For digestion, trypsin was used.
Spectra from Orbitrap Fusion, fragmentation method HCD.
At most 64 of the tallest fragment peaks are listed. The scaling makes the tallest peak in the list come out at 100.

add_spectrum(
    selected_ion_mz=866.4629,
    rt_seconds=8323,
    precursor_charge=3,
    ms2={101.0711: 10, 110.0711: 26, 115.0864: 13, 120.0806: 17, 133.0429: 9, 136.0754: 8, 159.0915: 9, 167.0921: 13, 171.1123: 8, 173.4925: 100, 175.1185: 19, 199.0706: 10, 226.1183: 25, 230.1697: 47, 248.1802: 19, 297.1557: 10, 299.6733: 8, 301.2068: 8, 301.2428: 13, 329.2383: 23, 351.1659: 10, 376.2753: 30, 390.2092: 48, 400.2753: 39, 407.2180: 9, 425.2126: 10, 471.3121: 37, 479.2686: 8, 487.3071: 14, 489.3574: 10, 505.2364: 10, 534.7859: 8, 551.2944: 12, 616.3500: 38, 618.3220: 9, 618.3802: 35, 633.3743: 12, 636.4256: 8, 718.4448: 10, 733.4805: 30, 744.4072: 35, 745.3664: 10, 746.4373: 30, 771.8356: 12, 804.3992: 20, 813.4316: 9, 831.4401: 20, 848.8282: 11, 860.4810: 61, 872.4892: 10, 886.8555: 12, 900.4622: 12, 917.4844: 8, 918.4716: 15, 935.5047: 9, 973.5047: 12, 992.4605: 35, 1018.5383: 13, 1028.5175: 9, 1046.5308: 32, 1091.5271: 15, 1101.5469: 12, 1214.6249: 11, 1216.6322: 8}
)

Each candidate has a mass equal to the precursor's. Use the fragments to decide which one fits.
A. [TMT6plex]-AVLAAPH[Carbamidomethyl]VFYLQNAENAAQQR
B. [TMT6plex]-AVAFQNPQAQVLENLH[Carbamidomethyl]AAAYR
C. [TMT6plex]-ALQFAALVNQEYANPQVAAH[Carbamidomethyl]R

Answer: B

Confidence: high
Annotation:
m/z 175.1185: y(1) +R
m/z 551.2944: y(5)
m/z 745.3664: y(6) +H[Carbamidomethyl]
m/z 1101.5469: y(9) +ENL
m/z 1214.6249: y(10) +L
m/z 301.2068: b(1) +[TMT6plex]-A
m/z 400.2753: b(2) +V
m/z 471.3121: b(3) +A
m/z 618.3802: b(4) +F
m/z 746.4373: b(5) +Q
m/z 860.4810: b(6) +N
m/z 718.4448: a(5)
m/z 297.1557: internal PQA
m/z 425.2126: internal PQAQ
m/z 101.0711: imm. Q
m/z 110.0711: imm. H
m/z 120.0806: imm. F
m/z 136.0754: imm. Y
m/z 230.1697: tag ion